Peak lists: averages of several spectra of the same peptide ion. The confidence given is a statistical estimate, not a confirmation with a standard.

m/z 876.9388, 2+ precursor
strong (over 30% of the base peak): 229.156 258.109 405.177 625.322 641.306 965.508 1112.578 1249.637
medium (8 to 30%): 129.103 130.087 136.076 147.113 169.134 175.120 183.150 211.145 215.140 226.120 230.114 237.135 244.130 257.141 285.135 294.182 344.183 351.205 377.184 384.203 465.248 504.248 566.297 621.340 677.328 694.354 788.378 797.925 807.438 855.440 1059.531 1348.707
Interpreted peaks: y1 +K = 147.11, y2 +F = 294.18, y3 +G = 351.21, y4 +N = 465.25, y5 +T = 566.30, y6 +Q = 694.35, y7 +I = 807.44, y9 +SA = 965.51, y10 +F = 1112.58, y11 +H = 1249.64, y11²⁺ = 625.32, y12 +V = 1348.71, y14²⁺ +VF = 797.93, b2 +[+43.0058]-DV = 258.11, b3 +F = 405.18, b4 +V = 504.25, b5 +H = 641.31, b6 +F = 788.38, b9 +SAI = 1059.53, y1-H2O = 129.10, y1-NH3 = 130.09, y6-NH3 = 677.33, a2 = 230.11, a3 = 377.18, internal VH = 237.14, internal HF-CO = 257.14, internal HF = 285.14, internal FVH = 384.20
Proposed sequence: [+43.0058]-DVFVHFSAIQTNGFK
ID confidence: 99%
Chemical formula: C81H117N21O23; Monoisotopic mass: 1751.8631 Da; Backbone bonds with an ion: 13 of 14; Source protein: Cold shock-like protein CspE (cspE, P0A972); Protein's organism: Escherichia coli; Order not shown by the fragments: S7-A8

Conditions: Sample: Escherichia coli. Ions fragmented via HCD.